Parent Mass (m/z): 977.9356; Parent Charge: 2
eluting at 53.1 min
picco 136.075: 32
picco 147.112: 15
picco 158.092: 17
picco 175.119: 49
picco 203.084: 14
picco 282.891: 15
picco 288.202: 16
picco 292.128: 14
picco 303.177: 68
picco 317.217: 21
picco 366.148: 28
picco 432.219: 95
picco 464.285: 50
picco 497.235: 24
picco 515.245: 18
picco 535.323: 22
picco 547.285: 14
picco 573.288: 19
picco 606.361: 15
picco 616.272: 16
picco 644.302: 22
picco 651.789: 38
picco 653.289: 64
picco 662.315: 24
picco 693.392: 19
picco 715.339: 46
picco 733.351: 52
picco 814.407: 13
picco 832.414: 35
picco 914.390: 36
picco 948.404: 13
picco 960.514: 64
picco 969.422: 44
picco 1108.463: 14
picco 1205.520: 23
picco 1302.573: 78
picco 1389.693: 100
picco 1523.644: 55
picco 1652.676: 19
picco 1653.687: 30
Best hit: MAYMRPPGGSAASMDEQR
Reliability: probable, 90%
Chemical formula: C79H127N25O27S3; Error: +3.6 ppm; Matched intensity: 49%; Backbone bonds with an ion: 8 of 17; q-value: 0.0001; Organism: Sparus aurata; Measured neutral mass: 1953.857 Da
Peaks accounted for: y(3) = 432.22, y(13) = 1302.57, y(2) = 303.18, b(5) = 653.29, b(15) = 1523.64, y(1) = 175.12, p-NH3^2 = 969.42, y(13)^2 = 651.79, imm. Y = 136.08, b(16) M+1 = 1653.69, b(3) = 366.15, y(12) = 1205.52, b(16) = 1652.68, y(1)-NH3 = 158.09, b(2) = 203.08, y(11) = 1108.46

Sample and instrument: The sample comes from Sparus aurata. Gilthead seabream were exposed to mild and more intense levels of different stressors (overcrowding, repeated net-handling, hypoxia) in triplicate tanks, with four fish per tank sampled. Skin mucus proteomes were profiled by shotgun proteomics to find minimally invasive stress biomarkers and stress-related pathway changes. Conditions of this sample: material: skin mucus; treatment: hypoxia. Digestion: trypsin. The instrument used was Q Exactive.